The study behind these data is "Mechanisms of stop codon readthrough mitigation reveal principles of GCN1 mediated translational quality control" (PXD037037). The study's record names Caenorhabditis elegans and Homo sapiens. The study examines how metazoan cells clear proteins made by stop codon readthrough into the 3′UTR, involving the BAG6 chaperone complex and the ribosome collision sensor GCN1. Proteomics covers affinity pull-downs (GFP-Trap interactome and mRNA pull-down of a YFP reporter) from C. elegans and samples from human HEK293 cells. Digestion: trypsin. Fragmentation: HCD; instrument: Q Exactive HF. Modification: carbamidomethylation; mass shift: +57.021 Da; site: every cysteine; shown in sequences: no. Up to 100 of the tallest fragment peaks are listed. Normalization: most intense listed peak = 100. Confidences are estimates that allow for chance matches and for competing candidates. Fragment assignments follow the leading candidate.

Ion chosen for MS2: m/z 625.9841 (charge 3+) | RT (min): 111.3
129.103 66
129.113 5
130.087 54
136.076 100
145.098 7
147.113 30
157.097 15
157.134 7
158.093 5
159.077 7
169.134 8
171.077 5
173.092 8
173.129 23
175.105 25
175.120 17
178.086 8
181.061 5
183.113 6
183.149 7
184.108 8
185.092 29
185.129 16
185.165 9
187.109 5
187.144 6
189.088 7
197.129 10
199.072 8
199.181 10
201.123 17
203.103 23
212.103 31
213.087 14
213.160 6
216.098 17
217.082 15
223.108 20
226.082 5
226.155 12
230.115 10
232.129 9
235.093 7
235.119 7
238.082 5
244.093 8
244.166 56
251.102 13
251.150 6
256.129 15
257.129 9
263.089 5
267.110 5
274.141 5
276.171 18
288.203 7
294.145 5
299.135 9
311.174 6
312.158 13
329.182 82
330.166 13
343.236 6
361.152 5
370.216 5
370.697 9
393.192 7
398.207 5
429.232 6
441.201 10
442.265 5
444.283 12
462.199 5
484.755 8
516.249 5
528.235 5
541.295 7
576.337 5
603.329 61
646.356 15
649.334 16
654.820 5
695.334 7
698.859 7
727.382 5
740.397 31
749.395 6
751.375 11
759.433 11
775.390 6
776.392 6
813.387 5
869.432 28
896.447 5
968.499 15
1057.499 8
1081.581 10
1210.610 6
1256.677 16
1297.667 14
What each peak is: y1 +R at 175.120; y3 +SM at 393.192; y5 +PI at 603.329; y6 +H at 740.397; y6++ at 370.697; y7 +E at 869.432; y8 +V at 968.499; y8++ at 484.755; y9 +L at 1081.581; y9++ at 541.295; y10 +E at 1210.610; y11 +S at 1297.667; y11++ at 649.334; y12++ +V at 698.859; y13++ +T at 749.395; b2 +YS at 251.102; y1-NH3 at 158.093; b3-H2O at 361.152; b4-H2O at 462.199; a2 at 223.108; internal-QTV-H2O at 311.174; internal-SEL-H2O at 312.158; internal-QTV at 329.182; internal-SEL at 330.166; internal-VSEL at 429.232; imm(R) at 129.113; imm(Y) at 136.076
Possible identities:
* YSQTVSELVEHPISMR (high)
Calculated monoisotopic mass: 1874.9196 Da | Precursor error: +5.8 ppm | Cleavages seen: 12 of 15 | Species: Caenorhabditis elegans | Stretches of unproven order: Y1-S2, P12-I13, S14-M15